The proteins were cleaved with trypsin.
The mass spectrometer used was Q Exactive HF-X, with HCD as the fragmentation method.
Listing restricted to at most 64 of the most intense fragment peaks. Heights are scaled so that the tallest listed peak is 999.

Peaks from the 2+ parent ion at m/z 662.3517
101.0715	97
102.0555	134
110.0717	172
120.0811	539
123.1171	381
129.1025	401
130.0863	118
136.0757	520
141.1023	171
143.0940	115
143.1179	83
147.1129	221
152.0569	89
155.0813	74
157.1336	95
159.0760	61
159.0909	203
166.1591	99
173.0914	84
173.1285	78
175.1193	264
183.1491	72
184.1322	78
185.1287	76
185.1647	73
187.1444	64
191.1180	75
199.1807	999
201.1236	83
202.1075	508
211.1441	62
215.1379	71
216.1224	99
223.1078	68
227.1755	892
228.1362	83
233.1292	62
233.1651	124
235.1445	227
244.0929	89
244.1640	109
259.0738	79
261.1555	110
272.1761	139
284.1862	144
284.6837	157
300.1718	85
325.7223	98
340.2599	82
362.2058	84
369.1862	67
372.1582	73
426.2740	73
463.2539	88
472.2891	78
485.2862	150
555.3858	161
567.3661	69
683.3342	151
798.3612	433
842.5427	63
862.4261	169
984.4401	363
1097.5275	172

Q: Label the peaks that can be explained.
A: 147.11 is y_1 +K, 261.16 is y_2 +N, 362.21 is y_3 +T, 463.25 is y_4 +T, 683.33 is y_6 +GY, 798.36 is y_7 +N(+0.98), 984.44 is y_8 +W, 1097.53 is y_9 +I, 227.18 is b_2 +LI, 340.26 is b_3 +I, 129.10 is y_1-H2O, 130.09 is y_1-NH3, 199.18 is a_2, 272.18 is int(IW-CO), 300.17 is int(IW), 136.08 is imm Y, 159.09 is imm W

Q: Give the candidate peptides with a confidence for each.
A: LIIWN(+0.98)GYTTNK
Assignment confidence: very strong, 99%

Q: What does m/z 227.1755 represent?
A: The signal at m/z 227.1755 corresponds to b_2, namely the first 2 residues (LI), charge 1+.